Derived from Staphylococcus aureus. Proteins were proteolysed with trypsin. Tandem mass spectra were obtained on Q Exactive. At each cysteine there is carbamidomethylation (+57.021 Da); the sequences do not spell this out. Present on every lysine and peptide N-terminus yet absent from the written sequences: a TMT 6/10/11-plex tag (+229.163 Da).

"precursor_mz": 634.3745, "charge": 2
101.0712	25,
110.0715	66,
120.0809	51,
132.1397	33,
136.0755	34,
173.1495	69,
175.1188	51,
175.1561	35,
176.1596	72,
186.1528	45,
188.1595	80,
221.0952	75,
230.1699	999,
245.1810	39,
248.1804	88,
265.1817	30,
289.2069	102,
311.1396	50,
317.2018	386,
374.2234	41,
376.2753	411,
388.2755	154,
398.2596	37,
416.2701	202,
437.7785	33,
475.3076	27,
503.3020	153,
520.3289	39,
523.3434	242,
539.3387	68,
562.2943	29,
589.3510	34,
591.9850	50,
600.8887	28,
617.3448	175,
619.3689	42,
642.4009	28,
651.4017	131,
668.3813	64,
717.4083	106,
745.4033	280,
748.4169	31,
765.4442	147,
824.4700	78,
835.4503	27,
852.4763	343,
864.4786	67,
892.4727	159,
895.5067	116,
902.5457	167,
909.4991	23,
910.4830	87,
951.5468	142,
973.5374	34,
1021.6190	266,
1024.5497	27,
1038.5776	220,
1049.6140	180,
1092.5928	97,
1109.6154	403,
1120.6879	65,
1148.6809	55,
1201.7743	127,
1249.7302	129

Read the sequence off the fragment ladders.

The uncharged mass of the precursor at m/z 634.3745 (2+) is 1266.734 Da.

The y ions, taken from the C-terminus, build up from water plus a proton (19.018):
y1 376.2753: +357.2575 = K(+229.16)
y2 523.3434: +147.0681 = F
y3 651.4017: +128.0583 = Q
y4 765.4442: +114.0425 = N
y5 852.4763: +87.0321 = S
y6 951.5468: +99.0705 = V
From the last y ion to the intact peptide (MH+): 316.19 = S with the terminal +229.16

The b series is read from the N-terminus and starts from a proton (1.007):
b1 317.2018: +316.1945 = S with the terminal +229.16
b2 416.2701: +99.0683 = V
b3 503.3020: +87.0319 = S
b4 617.3448: +114.0428 = N
b5 745.4033: +128.0585 = Q
b6 892.4727: +147.0694 = F
From: last b ion; to: whole peptide (MH+ - H2O); difference: 357.26 = K(+229.16)

The peptide in the match is SVSNQFK, at 1266.734 Da by calculation.

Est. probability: 99%
What each peak is:
101.0712 → immonium Q
120.0809 → immonium F
230.1699 → intact tag
289.2069 → a1
317.2018 → b1
376.2753 → y1
388.2755 → a2
398.2596 → b2-H2O
416.2701 → b2
475.3076 → a3
503.3020 → b3
523.3434 → y2
589.3510 → a4
617.3448 → b4
651.4017 → y3
717.4083 → a5
745.4033 → b5
748.4169 → y4-NH3
765.4442 → y4
835.4503 → y5-NH3
852.4763 → y5
864.4786 → a6
892.4727 → b6
951.5468 → y6